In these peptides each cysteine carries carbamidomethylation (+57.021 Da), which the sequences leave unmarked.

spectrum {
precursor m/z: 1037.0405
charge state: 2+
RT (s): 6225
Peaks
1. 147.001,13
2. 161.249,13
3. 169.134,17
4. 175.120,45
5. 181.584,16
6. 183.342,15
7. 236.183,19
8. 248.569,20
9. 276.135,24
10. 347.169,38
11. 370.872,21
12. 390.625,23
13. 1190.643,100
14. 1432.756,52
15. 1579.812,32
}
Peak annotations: 175.120: y1 +R, 1190.643: y10, 1432.756: y12 +IE, 1579.812: y13 +F, 347.169: b3 +FAQ, 276.135: internal-QF
Shortlist:
  FAQFFIEPLFLESTLDR, probability 0.90
PTMs: none | Elemental formula: C100H145N21O27 | Calculated mass: 2072.0619 Da | Precursor mass error: +2.2 ppm | Explained intensity: 65% | Bonds covered: 5 of 16 | Neutral mass: 2072.066 Da | Order taken from the database: F1-Q3, I6-E7, P8-D16

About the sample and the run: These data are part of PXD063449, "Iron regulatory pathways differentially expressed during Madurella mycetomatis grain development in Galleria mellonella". Species of origin: Madurella mycetomatis. Digestion of the proteins employed trypsin. Spectra were acquired by HCD fragmentation; the instrument was Q Exactive.